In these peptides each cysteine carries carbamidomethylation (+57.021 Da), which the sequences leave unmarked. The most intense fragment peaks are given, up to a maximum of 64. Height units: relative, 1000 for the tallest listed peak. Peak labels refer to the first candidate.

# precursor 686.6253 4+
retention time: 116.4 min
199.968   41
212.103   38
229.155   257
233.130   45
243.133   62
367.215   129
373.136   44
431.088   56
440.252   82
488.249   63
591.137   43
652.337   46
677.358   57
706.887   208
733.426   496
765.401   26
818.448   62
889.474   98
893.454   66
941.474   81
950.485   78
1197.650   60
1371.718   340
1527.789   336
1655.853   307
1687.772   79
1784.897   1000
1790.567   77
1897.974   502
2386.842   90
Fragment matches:
733.426 → y6
367.215 → y6++
706.887 → b12++
1527.789 → b13
1655.853 → b14
1784.897 → b15
1897.974 → b16
229.155 → y2-NH3
212.103 → internal NP
243.133 → internal EL
373.136 → internal DQE
488.249 → internal PYVQ
Suggested sequence: IRANPDYLRDVVDQELLPYVQVK
Estimated probability: 90%
Error: +0.6 ppm; Explained intensity: 71%; Bonds covered: 6 of 22

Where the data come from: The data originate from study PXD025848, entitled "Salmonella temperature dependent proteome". The sample is from Salmonella enterica subsp. enterica serovar Typhimurium str. 14028S. Recorded for this sample: strain: 14028s (NCTC 12023); genotype: wild type; material: whole cell lysate; treatment: growth temperature 20 °C; medium: LB medium. Proteins were proteolysed with trypsin. Acquired on Q Exactive.